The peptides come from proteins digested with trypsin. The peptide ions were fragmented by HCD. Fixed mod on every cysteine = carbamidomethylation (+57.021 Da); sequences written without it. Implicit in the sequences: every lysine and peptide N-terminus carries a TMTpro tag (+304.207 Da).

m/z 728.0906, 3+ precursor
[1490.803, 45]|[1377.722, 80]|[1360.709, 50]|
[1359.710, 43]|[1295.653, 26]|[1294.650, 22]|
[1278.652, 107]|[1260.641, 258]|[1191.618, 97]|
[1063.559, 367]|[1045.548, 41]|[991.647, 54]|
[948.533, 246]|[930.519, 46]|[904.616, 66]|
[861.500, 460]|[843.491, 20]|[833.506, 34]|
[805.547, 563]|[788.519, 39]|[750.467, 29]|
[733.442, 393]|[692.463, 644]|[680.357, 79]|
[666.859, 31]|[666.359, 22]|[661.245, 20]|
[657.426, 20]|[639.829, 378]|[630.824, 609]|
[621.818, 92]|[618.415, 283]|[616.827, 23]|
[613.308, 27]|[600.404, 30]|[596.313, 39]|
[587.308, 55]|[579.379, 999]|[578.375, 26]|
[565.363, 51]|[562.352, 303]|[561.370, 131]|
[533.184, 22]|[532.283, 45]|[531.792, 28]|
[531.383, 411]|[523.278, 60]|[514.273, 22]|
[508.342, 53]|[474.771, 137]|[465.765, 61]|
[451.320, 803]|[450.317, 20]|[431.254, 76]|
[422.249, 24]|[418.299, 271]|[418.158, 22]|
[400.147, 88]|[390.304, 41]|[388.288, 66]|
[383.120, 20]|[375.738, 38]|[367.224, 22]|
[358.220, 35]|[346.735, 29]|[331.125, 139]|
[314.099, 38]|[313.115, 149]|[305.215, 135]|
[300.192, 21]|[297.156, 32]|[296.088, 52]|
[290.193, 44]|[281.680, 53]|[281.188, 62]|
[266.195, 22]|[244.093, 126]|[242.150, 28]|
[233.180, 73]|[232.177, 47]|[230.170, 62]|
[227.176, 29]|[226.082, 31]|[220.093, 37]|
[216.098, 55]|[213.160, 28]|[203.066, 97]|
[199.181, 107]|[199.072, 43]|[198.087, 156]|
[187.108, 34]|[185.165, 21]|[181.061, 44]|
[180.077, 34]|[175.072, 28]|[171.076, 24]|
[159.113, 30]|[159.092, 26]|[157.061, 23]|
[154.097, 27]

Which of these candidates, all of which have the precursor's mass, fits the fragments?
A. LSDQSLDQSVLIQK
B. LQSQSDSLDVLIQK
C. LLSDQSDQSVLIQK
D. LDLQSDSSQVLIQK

Chosen: C (LLSDQSDQSVLIQK). The b and y ions that match come to 15 for A, 11 for B, 19 for C and 13 for D.

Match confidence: almost certain, 99%
Identified fragments:
159.113 → int. SV-CO
175.072 → int. SD-CO
185.165 → int. VL-CO
187.108 → int. SV
198.087 → int. QS-H2O
199.181 → int. LI-CO
203.066 → int. SD
213.160 → int. VL
216.098 → int. QS
227.176 → int. LI
242.150 → int. IQ
244.093 → int. DQ
281.680 → y2-NH3++
290.193 → y2++
300.192 → int. SVL
305.215 → tag ion
313.115 → int. SDQ-H2O
331.125 → int. SDQ
346.735 → y3++
390.304 → a1
418.158 → int. SDQS
418.299 → b1
451.320 → y1
531.383 → b2
561.370 → y2-H2O
562.352 → y2-NH3
579.379 → y2
600.404 → b3-H2O
618.415 → b3
692.463 → y3
733.442 → b4
788.519 → y4-NH3
805.547 → y4
833.506 → a5
843.491 → b5-H2O
861.500 → b5
904.616 → y5
930.519 → b6-H2O
948.533 → b6
991.647 → y6
1045.548 → b7-H2O
1063.559 → b7
1191.618 → b8
1260.641 → b9-H2O
1278.652 → b9
1359.710 → b10-H2O
1360.709 → b10-H2O iso1
1377.722 → b10
1490.803 → b11